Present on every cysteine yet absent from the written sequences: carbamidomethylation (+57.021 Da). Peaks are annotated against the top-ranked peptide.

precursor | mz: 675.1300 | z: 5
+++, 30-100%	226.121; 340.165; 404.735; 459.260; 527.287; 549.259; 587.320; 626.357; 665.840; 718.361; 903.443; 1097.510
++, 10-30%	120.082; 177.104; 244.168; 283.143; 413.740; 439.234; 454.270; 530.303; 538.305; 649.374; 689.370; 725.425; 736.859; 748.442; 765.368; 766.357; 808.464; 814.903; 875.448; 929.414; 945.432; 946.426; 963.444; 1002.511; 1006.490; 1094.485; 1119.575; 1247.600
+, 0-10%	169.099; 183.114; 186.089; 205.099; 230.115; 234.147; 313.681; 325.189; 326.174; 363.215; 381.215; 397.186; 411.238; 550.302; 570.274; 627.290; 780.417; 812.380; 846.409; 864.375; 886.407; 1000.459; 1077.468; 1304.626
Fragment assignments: {"y2": 234.147, "y4": 459.260, "y5": 530.303, "y6": 587.320, "y7": 718.361, "y9": 903.443, "y10": 1002.511, "y13": 1247.600, "y15^2": 736.859, "y16^2": 765.368, "y17^2": 814.903, "b2": 205.099, "b9": 864.375, "b10": 963.444, "b11": 1094.485, "b13": 1304.626, "b10-H2O": 945.432, "b11-NH3": 1077.468, "a2": 177.104, "internal GAP": 226.121, "internal GPQ": 283.143, "internal PQN": 340.165, "internal PQNV": 439.234, "internal PQNVV": 538.305, "internal PLPQN": 550.302, "internal PQGGMV": 570.274, "internal PLPQNV": 649.374, "imm F": 120.082}
Suggested sequence: GFMGNAQTGVMPLPQNVVGPQGGMVGQMGAPQSK picked at isotope +1 (tentative); or GFMGNAQTGVMPLPQN[Deamidated]VVGPQGGMVGQMGAPQSK (doubtful); or GFMGNAQTGVMPLPQ[Deamidated]NVVGPQGGMVGQMGAPQSK (doubtful)
Precursor neutral mass: 3370.614 Da (M+1 peak)

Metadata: Source organism: Homo sapiens. Fragmented by HCD.